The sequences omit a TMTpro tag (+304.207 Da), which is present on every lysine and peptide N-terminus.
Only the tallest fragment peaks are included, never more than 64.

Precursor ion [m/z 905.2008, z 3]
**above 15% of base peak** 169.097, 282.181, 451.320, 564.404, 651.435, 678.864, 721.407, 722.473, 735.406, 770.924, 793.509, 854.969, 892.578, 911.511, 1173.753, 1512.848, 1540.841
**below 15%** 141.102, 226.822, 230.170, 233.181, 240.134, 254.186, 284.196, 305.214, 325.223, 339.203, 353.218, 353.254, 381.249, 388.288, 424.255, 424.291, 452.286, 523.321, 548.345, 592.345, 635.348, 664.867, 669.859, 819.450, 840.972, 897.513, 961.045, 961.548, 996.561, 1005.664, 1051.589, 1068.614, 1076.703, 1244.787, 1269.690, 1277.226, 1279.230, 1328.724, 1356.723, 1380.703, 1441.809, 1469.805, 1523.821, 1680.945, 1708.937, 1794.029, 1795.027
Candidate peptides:
- SRPYLFSNSLAPAIVAASIK (confidence 50%)
- SRPYLFSNSLAPAIVAASLK (confidence 50%)
The sequence fits with Ile and with Leu.
Fragment matches, taking the likeliest candidate: b11²⁺ (770.92); y1 (451.32); b9²⁺ (678.86); b13²⁺ (854.97); b10²⁺ (735.41); y3 (651.44); y5 (793.51); y4 (722.47); b11 (1540.84); y6 (892.58); y2 (564.40); a11 (1512.85); LAP internal (282.18); AP internal (169.10); b14²⁺ (911.51); y9 (1173.75); b15²⁺ M+1 (961.55); b8²⁺ (635.35); a10 (1441.81); b10 (1469.81); PAIV internal (381.25); b15²⁺ (961.05); b12²⁺ (819.45); b9 (1356.72); b9-H2O²⁺ (669.86); y7 (1005.66); PAIVA internal (452.29); LAPA internal (353.22); b16²⁺ (996.56); AP-CO internal (141.10); APA internal (240.13); PAIVAA internal (523.32); tag ion (305.21); b2 (548.35); a9 (1328.72); b13 (1708.94); y8 (1076.70); b8 (1269.69); y10 (1244.79); a13 (1680.95); b11-NH3 (1523.82); AIV internal (284.20); b6 (1068.61); b6-NH3 (1051.59)

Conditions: Protease used: trypsin. These spectra were measured on Orbitrap Fusion Lumos.